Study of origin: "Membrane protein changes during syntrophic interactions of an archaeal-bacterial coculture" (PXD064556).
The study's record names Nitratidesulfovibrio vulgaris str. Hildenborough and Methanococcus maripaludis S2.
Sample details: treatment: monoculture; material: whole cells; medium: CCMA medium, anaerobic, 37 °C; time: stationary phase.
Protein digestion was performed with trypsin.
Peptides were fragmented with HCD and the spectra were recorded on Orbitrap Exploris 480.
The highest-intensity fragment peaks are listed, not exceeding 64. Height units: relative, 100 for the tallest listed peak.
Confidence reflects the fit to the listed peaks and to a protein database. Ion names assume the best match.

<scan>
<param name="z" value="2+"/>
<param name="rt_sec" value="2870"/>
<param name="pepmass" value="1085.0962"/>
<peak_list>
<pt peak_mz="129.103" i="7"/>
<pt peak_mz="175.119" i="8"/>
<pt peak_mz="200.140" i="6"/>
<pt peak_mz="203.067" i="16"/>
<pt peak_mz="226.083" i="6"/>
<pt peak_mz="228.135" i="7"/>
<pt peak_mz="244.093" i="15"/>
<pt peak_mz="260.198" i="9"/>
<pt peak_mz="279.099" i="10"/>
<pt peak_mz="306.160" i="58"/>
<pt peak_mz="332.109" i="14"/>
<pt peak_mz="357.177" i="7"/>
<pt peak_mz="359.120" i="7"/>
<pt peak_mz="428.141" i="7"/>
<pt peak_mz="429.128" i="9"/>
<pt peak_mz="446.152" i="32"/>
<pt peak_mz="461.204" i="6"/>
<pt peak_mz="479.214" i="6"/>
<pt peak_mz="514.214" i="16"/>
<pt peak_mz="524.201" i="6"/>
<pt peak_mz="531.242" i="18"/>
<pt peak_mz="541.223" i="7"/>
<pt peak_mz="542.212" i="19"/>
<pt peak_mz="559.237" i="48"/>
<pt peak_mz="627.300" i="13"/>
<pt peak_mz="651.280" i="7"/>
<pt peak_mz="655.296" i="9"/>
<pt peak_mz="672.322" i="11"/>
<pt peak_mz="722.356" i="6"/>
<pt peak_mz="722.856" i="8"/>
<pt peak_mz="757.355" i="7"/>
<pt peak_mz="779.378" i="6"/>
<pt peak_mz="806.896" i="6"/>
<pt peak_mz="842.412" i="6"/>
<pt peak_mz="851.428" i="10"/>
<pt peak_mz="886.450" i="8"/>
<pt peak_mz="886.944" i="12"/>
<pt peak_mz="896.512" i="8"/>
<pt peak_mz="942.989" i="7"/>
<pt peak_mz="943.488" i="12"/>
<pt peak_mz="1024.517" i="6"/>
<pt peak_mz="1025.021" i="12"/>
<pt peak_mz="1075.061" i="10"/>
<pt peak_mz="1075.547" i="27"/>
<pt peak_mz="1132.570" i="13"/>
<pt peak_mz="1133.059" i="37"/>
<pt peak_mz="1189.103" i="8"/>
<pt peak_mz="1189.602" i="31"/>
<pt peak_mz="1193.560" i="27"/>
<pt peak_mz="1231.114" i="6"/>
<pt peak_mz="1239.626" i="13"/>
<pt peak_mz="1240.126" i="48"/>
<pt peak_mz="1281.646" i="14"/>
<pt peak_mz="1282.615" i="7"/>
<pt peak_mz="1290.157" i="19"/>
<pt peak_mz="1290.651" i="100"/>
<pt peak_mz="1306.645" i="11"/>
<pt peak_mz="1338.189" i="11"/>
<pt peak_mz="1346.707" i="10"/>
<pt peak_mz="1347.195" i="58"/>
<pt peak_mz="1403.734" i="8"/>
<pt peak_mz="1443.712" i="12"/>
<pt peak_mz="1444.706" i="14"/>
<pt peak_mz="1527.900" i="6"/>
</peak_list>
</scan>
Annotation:
279.099,b2
260.198,y2
896.512,y16²⁺
129.103,y1-H2O
757.355,b13²⁺
1527.900,y14
806.896,b14²⁺
479.214,b4
461.204,b4-H2O
842.412,b15²⁺
Candidate peptides:
* DYVTYGEIDKDTLVALILK	0.90
Formula: C100H161N21O32
Calculated monoisotopic mass: 2168.1617 Da
Precursor mass error: +7.5 ppm
Cleavages seen: 8 of 18
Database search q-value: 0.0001
Stretches of unproven order: D1-Y2, G6-L13, L18-K19
Probably mixed in: SDENLLTTLDTYLASGIHIGTQQKTEDMR (3+), giving y1 175.119, b2 203.067, y2 306.160, b3 332.109, b4 446.152, b5 559.237, y5 651.280, b6 672.322, y6 779.378, y10 1193.560, y11 1306.645, y12 1443.712